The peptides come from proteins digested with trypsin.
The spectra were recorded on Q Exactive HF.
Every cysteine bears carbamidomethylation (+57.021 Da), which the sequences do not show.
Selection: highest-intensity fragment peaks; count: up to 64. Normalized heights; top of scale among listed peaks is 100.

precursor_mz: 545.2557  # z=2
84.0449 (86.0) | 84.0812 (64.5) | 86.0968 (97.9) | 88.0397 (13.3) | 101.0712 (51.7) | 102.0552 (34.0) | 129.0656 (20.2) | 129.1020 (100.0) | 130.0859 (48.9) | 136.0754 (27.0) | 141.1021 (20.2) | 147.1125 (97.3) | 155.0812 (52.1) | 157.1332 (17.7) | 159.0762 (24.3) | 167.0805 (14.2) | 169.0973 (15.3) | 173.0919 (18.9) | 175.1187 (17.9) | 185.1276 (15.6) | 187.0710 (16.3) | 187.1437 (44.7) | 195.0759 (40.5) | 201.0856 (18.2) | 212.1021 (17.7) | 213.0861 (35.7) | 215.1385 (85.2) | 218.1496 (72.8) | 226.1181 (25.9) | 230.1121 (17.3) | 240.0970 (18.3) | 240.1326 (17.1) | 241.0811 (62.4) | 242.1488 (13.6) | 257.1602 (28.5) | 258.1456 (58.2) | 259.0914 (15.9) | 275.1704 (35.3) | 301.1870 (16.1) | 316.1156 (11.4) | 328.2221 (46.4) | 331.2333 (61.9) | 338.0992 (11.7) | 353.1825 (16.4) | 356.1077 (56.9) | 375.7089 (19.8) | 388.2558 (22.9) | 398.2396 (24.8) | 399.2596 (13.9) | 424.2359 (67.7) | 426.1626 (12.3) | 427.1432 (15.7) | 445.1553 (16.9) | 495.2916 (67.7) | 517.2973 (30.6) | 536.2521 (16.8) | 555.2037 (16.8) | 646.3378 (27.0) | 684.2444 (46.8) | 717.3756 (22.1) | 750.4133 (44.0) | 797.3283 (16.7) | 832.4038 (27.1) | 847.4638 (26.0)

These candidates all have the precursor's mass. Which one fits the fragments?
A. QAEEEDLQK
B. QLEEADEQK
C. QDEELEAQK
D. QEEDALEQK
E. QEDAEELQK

Option E. The number of matched b and y ions is 3 for A, 3 for B, 3 for C, 4 for D and 7 for E.

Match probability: 99%
Peak annotations: 84.0449 imm E-H2O, 84.0812 imm K-NH3, 86.0968 imm L/I, 88.0397 imm D, 101.0712 a1, 102.0552 imm E, 129.1020 y1-H2O, 130.0859 y1-NH3, 147.1125 y1, 230.1121 a2, 240.0970 b2-H2O, 241.0811 b2-NH3, 257.1602 y2-H2O, 258.1456 y2-NH3, 275.1704 y2, 316.1156 internal-EDA, 356.1077 b3-NH3, 388.2558 y3, 426.1626 b4-H2O, 427.1432 b4-NH3, 445.1553 internal-EDAE, 517.2973 y4, 536.2521 p-H2O++, 555.2037 b5-H2O, 646.3378 y5, 684.2444 b6-H2O, 717.3756 y6, 797.3283 b7-H2O, 832.4038 y7